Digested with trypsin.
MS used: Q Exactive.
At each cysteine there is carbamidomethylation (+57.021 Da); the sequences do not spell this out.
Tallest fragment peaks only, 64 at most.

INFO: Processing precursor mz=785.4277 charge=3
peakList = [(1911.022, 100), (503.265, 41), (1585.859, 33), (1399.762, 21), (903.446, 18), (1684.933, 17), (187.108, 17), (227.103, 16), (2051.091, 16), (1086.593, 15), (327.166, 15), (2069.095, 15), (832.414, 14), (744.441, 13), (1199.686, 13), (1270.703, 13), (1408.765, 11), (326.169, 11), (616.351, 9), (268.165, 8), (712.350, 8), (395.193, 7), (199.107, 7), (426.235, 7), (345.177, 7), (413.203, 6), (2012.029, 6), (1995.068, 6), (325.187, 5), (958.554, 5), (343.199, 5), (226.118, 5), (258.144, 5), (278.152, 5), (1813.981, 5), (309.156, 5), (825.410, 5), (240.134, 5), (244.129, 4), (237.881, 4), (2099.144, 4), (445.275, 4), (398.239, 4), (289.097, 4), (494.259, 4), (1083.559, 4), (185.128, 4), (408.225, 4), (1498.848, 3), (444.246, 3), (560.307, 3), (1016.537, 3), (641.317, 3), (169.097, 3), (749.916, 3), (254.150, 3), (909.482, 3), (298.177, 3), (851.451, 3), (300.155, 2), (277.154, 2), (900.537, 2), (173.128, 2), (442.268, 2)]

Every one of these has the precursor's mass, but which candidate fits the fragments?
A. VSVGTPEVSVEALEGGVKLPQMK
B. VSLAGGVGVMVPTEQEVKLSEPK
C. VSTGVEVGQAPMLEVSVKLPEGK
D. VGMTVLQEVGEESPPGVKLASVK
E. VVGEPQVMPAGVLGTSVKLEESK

A - VSVGTPEVSVEALEGGVKLPQMK.

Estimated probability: 0.99
Peak annotations:
278.152	y2 +MK
503.265	y4 +PQ
616.351	y5 +L
744.441	y6 +K
900.537	y8 +GV
1086.593	y10 +EG
1199.686	y11 +L
1270.703	y12 +A
1399.762	y13 +E
1498.848	y14 +V
749.916	y14²⁺
1585.859	y15 +S
1684.933	y16 +V
1813.981	y17 +E
1911.022	y18 +P
2069.095	y20 +GT
187.108	b2 +VS
343.199	b4 +VG
444.246	b5 +T
1995.068	y19-NH3
2051.091	y20-H2O
169.097	b2-H2O
268.165	b3-H2O
325.187	b4-H2O
426.235	b5-H2O
185.128	AL internal
199.107	TP internal
226.118	PQ internal
227.103	PE internal
240.134	VGT-H2O internal
244.129	SVG internal
258.144	VGT internal
300.155	VEA internal
326.169	PEV internal
345.177	SVGT internal
413.203	PEVS internal
641.317	PEVSVE internal